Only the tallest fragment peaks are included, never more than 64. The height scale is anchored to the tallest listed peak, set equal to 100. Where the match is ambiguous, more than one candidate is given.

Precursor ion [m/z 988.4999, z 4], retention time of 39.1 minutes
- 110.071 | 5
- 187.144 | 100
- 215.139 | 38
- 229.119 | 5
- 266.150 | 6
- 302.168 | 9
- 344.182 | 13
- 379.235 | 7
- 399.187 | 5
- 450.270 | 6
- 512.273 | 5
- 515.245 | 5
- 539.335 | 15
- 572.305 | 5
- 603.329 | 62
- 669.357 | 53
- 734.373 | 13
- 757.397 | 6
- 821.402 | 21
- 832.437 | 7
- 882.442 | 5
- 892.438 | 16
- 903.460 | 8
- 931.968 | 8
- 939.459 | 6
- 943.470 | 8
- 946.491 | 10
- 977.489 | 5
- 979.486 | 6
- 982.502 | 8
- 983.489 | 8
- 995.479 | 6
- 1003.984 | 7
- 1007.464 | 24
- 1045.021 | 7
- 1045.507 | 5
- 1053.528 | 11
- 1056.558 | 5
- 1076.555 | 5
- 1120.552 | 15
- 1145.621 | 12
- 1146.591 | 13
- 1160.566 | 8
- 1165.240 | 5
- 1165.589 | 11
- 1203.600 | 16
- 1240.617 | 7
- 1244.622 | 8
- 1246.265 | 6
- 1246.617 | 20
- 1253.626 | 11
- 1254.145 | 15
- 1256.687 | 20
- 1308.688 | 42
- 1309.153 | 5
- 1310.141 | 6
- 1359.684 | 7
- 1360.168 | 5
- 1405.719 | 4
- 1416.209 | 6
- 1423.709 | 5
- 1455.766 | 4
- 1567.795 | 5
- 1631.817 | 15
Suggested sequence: TIENGPDLAMVNSDKGITNLHVPSDVIIDASMPAM[Oxidation]IR, probability 90%
Calculated mass: 3949.9588 Da; Precursor error: +3.0 ppm; Matched intensity: 53%; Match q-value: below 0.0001; From protein: Isocitrate dehydrogenase [NADP] (Celly_0015, F0RFA8); Residues: 318-354; Protein's organism: Cellulophaga lytica; Measured neutral mass: 3949.970 Da
Identified fragments:
m/z 110.07: Imm-H
m/z 187.14: a(2)
m/z 215.14: b(2)
m/z 229.12: internal DL
m/z 302.17: y(5)(2+)
m/z 344.18: b(3)
m/z 399.19: internal VPSD
m/z 512.27: internal PSDVI
m/z 515.25: b(5)
m/z 539.34: y(5)-CH4SO
m/z 603.33: y(5)
m/z 734.37: y(6)
m/z 821.40: y(7)
m/z 892.44: y(8)
m/z 943.47: y(9)-CH4SO
m/z 982.50: y(18)-NH3(2+)
m/z 1007.46: y(9)
m/z 1056.56: y(10)-CH4SO
m/z 1120.55: y(10)
m/z 1146.59: y(21)-NH3(2+)
m/z 1165.24: y(33)(3+)
m/z 1310.14: b(25)(2+)
m/z 1359.68: b(26)(2+)
m/z 1405.72: y(26)(2+)
m/z 1416.21: b(27)(2+)
m/z 1631.82: y(15)

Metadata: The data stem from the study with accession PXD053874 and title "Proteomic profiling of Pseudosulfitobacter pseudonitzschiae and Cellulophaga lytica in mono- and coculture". Species listed for the study: Cellulophaga lytica and Pseudosulfitobacter pseudonitzschiae. Recorded for this sample: material: cells from agar colonies; medium: RMAR agar (1.2% agar). Digest: trypsin. Instrument: Orbitrap Exploris 480 (fragmentation by HCD).